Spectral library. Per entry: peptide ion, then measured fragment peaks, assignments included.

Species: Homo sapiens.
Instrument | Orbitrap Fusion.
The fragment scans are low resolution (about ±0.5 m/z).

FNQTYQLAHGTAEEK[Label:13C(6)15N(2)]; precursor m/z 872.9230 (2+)
155.13 (I=432) y1
217.09 (I=408)
230.10 (I=308)
243.10 (I=398)
244.12 (I=298)
245.08 (I=383) b2-NH3
262.10 (I=864) b2
263.08 (I=292)
266.10 (I=725)
284.08 (I=590) y2
373.15 (I=339) b3-NH3
384.27 (I=340)
390.11 (I=515) b3
395.17 (I=299) y3-H2O
413.19 (I=299) y3
456.14 (I=313)
474.14 (I=482) b4-NH3
491.20 (I=324) b4
642.32 (I=1000) y6
643.33 (I=861)
644.31 (I=330)
734.52 (I=305)
779.33 (I=943) y7
780.28 (I=806)
850.39 (I=773) y8
851.37 (I=892)
856.48 (I=482)
864.60 (I=429)
963.42 (I=535) y9
964.44 (I=918)
965.44 (I=304)
1074.49 (I=500)
1075.46 (I=620)
1092.48 (I=510)
1254.53 (I=338) y11
1255.54 (I=970)
1256.54 (I=678)
1355.60 (I=330) y12
1356.57 (I=713)
1357.57 (I=558)
ID confidence: 99%

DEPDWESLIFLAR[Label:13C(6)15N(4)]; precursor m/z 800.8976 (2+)
159.07 (I=305) imm. W
181.04 (I=85)
185.09 (I=412) y1
199.07 (I=96)
213.06 (I=661)
217.06 (I=283) a2
227.07 (I=86) b2-H2O
245.06 (I=154) b2
250.06 (I=146)
256.12 (I=158) y2
261.06 (I=91)
316.07 (I=81)
369.25 (I=143) y3
371.15 (I=94)
399.14 (I=256)
482.20 (I=95)
495.31 (I=251)
500.22 (I=95)
516.32 (I=469) y4
528.19 (I=221)
615.33 (I=85) a5
629.37 (I=414) y5
630.39 (I=132) y5 13C
678.68 (I=118)
679.29 (I=124) y11++
742.47 (I=291) y6
828.64 (I=112)
829.50 (I=1000) y7
830.48 (I=396) y7 13C
940.47 (I=84) y8-H2O
958.51 (I=845) y8
959.47 (I=398) y8 13C
1061.54 (I=101)
1062.51 (I=118)
1144.56 (I=771) y9
1145.57 (I=442) y9 13C
1259.59 (I=500) y10
1260.58 (I=356) y10 13C
1356.65 (I=305) y11
1357.63 (I=261) y11 13C
ID confidence: 99%

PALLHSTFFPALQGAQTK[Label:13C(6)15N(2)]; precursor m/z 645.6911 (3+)
159.08 (I=183)
169.05 (I=720) b2
256.10 (I=292) y2
257.10 (I=177)
266.72 (I=294) b5++
282.16 (I=363) b3
342.77 (I=246)
351.81 (I=610)
360.83 (I=315) b7++
367.16 (I=319)
410.28 (I=202)
411.31 (I=178)
420.36 (I=376)
425.41 (I=198)
434.36 (I=204) b8++
455.30 (I=235) y4
461.26 (I=429) y9++
461.95 (I=245)
493.93 (I=318)
512.28 (I=882) y5
513.26 (I=193) y5 13C
532.32 (I=308) b5
622.35 (I=228) y6-H2O
623.28 (I=515)
640.34 (I=503) y6
641.37 (I=202) y6 13C
702.31 (I=227) y13++ or b7-H2O
720.33 (I=200) b7
753.40 (I=688) y7
754.38 (I=359) y7 13C
824.40 (I=471) y8
825.33 (I=225) y8 13C
849.35 (I=287) b8-H2O
850.40 (I=180) b8-H2O 13C
867.44 (I=489) b8
868.43 (I=316) b8 13C
921.49 (I=1000) y9
922.47 (I=560) y9 13C
1014.47 (I=639) b9
1015.49 (I=462) b9 13C
ID confidence: 99%

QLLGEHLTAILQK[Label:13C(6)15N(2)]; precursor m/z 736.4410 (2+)
129.03 (I=191)
136.04 (I=404)
137.07 (I=534) y1-H2O
155.06 (I=350) y1
172.10 (I=386)
185.12 (I=208)
197.13 (I=195)
214.15 (I=575) a2
217.10 (I=1000)
218.13 (I=181)
229.07 (I=167)
242.10 (I=402) b2
245.07 (I=357)
265.10 (I=338) y2-H2O
266.11 (I=368) y2-NH3
283.29 (I=233) y2
360.11 (I=191)
396.18 (I=395) y3
464.51 (I=188)
473.42 (I=217)
543.31 (I=181)
615.95 (I=167) y11++
661.35 (I=182) b6-NH3
672.36 (I=174) y12++
681.43 (I=198) y6
722.31 (I=174)
727.85 (I=674) precursor-H2O++
819.33 (I=225)
835.46 (I=193)
931.53 (I=176) y8
946.44 (I=309) b9-NH3
963.50 (I=234) b9
982.43 (I=166)
1059.50 (I=381) b10-NH3
1060.43 (I=236) b10-NH3 13C
1076.48 (I=216) b10
1077.52 (I=185) b10 13C
1117.66 (I=244) y10
1227.40 (I=207)
1230.62 (I=185) y11
ID confidence: 99%

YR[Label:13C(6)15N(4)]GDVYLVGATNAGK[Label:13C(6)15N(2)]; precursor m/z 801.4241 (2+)
137.14 (I=971) y1-H2O
155.11 (I=619) y1
171.03 (I=329)
185.07 (I=359)
199.10 (I=413)
200.15 (I=325)
212.12 (I=916) y2
215.11 (I=316)
272.06 (I=328)
283.20 (I=562) y3
397.21 (I=451) y4
398.23 (I=471)
415.18 (I=317)
498.33 (I=454) y5
502.22 (I=566) b4
626.28 (I=500) y7
719.00 (I=650)
725.35 (I=333) y8
726.29 (I=1000)
727.34 (I=704)
728.20 (I=349)
737.34 (I=483)
792.59 (I=473) precursor-H2O++
844.35 (I=523)
877.39 (I=825) b7
878.38 (I=362) b7 13C
948.49 (I=524)
957.48 (I=374)
976.50 (I=804) b8
977.47 (I=327) b8 13C
1029.52 (I=314)
1033.47 (I=359) b9
1076.47 (I=363)
1077.70 (I=317)
1090.41 (I=392)
1091.43 (I=359)
1104.48 (I=396) b10
1238.51 (I=432)
1319.62 (I=336) b12
1362.62 (I=361)
ID confidence: 99%